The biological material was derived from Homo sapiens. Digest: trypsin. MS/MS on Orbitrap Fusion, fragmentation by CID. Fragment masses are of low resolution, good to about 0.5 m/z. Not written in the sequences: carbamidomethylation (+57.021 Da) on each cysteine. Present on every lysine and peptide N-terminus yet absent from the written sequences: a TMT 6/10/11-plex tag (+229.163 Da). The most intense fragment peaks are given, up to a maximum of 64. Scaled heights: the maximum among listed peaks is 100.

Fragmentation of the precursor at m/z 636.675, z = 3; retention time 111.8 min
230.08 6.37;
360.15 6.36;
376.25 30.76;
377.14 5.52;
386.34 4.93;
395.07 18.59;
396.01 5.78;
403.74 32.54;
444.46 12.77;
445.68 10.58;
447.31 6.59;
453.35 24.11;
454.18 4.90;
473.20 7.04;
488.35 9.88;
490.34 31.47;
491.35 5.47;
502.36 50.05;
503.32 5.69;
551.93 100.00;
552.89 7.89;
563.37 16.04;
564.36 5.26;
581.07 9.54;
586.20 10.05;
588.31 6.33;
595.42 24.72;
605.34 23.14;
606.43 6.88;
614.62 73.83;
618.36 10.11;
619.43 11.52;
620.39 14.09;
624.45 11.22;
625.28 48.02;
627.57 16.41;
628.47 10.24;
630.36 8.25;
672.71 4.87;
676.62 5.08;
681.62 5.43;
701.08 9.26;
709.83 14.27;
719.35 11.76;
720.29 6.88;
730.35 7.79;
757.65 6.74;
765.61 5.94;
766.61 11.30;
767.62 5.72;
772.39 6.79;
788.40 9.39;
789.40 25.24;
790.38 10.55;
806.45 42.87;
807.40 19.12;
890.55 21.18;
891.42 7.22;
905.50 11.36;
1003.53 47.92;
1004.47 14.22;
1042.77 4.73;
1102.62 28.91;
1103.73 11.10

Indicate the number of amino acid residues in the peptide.
The peptide has 13 residues.

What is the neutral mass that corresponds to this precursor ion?
A neutral mass of 1907.003 Da follows from (m/z − 1.00728) × 3.

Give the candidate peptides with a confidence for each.
IGYPDDIVSNDNK (very strong)

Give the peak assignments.
y(4)^2 = 360.15 | y(1) = 376.25 | y(1) M+1 = 377.14 | y(5)^2 = 403.74 | y(6)-H2O^2 = 444.46 | y(6)^2 = 453.35 | y(2) = 490.34 | y(2) M+1 = 491.35 | b(7)^2 = 502.36 | b(8)^2 = 551.93 | b(3) = 563.37 | b(3) M+1 = 564.36 | y(3)-NH3 = 588.31 | b(9)^2 = 595.42 | y(3) = 605.34 | y(3) M+1 = 606.43 | y(9)^2 = 625.28 | b(11)-H2O^2 = 701.08 | b(11)^2 = 709.83 | y(4) = 719.35 | y(4) M+1 = 720.29 | y(5)-H2O = 788.40 | y(5)-NH3 = 789.40 | y(5)-NH3 M+1 = 790.38 | y(5) = 806.45 | y(5) M+1 = 807.40 | b(6) = 890.55 | b(6) M+1 = 891.42 | y(6) = 905.50 | b(7) = 1003.53 | b(7) M+1 = 1004.47 | b(8) = 1102.62 | b(8) M+1 = 1103.73

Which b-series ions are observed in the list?
b3, b6, b7, b8, b9 and b11.